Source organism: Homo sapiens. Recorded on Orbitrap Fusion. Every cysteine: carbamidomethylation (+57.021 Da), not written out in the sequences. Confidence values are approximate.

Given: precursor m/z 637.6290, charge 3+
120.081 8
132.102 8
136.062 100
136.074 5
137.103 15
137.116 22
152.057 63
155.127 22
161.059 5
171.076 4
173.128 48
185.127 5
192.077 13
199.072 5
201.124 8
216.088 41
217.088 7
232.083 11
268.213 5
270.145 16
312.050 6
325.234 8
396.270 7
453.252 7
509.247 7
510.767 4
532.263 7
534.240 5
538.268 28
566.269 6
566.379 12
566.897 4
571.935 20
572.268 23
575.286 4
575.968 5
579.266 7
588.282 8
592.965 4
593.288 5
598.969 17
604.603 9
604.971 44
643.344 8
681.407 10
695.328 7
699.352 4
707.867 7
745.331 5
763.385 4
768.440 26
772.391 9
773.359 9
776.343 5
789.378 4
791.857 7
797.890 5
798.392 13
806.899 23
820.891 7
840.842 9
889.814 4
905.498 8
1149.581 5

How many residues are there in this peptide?
Residues: 17.

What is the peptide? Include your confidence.
SLS[+79.9663]EEK[+8.0142]EDHSDGLAGLK[+8.0142] (very strong, 98%)

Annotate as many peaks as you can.
137.116  y1-H2O
155.127  y1
173.128  a2
201.124  b2
268.213  y2
270.145  b3-H3PO4
325.234  y3
396.270  y4
453.252  y9(2+)
510.767  y10(2+)
566.379  y6
575.286  y11(2+)
604.971  prec-H3PO4(3+)
643.344  y12(2+)
681.407  y7
699.352  y13-NH3(2+)
707.867  y13(2+)
763.385  y14-H2O(2+)
768.440  y8
772.391  y14(2+)
773.359  b15-H3PO4(2+)
806.899  y15-H3PO4(2+)
905.498  y9
1149.581  y11

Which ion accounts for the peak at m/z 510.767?
For m/z 510.767, the assignment is y10(2+): the last 10 residues (DHSDGLAGLK), charge 2+.